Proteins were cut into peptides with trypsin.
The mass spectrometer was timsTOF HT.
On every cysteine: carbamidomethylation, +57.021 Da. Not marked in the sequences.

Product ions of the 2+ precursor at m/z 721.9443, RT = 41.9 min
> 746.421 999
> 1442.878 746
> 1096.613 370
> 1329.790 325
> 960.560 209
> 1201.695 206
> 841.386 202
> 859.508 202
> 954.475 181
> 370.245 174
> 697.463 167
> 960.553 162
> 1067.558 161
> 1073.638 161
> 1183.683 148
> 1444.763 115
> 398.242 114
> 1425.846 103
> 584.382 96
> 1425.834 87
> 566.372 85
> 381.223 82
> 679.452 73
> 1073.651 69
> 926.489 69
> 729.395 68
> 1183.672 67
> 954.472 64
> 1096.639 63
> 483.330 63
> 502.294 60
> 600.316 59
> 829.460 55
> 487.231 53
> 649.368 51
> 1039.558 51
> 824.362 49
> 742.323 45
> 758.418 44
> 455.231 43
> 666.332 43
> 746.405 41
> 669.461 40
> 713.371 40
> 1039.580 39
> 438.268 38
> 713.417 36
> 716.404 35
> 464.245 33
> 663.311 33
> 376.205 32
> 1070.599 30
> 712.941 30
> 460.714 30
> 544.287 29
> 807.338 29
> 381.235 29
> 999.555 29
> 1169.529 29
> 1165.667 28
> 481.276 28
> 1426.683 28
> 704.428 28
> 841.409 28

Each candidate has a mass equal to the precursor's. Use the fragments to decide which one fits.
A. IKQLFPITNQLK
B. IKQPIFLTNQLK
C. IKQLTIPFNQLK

C, which is IKQLTIPFNQLK. Per candidate, the matched b and y ions number 8 for A, 6 for B and 13 for C.

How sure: 0.99
Explained peaks:
370.245  b_3
483.330  b_4
487.231  int. PFNQ
502.294  y_4
566.372  b_5-H2O
584.382  b_5
600.316  int. PFNQL
649.368  y_5
679.452  b_6-H2O
697.463  b_6
712.941  p-H2O++
729.395  y_6-NH3
746.421  y_6
859.508  y_7
960.553  y_8
1073.638  y_9
1165.667  b_10-H2O
1183.683  b_10
1201.695  y_10
1329.790  y_11
1442.878  p